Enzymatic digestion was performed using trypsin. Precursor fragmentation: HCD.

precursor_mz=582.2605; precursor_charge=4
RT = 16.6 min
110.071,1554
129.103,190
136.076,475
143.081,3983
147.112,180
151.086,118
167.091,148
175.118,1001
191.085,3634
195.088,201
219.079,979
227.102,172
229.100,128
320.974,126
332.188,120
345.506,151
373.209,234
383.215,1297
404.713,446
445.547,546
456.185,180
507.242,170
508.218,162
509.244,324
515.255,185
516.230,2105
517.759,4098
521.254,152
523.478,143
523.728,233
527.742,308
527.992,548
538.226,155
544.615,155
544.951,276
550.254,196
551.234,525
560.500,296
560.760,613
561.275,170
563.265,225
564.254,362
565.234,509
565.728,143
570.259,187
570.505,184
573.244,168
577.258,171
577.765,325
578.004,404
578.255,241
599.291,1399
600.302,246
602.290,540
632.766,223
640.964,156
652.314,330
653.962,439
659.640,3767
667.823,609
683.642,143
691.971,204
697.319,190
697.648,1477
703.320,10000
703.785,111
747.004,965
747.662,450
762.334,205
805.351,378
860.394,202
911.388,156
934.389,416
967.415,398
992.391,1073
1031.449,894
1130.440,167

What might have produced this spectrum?
SMMGDREGQHYPERHGGPER [99%]

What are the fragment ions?
175.118 y1+, 515.255 y5+, 652.314 y6+, 404.713 y7++, 517.759 y9++, 345.506 y9+++, 599.291 y10++, 667.823 y11++, 445.547 y11+++, 507.242 y13+++, 550.254 y14+++, 602.290 y15+++, 659.640 y17+++, 703.320 y18+++, 527.742 y18++++, 747.004 y19+++, 560.500 y19++++, 219.079 b2+, 992.391 b9+, 565.234 b10++, 509.244 y9-NH3++, 191.085 a2+, 578.004 precursor-NH3++++, 167.091 internal HG-CO, 195.088 internal HG, 227.102 internal PE, 110.071 H immonium, 136.076 Y immonium, 527.992 y18++++ M+1, 578.255 precursor-NH3++++ M+1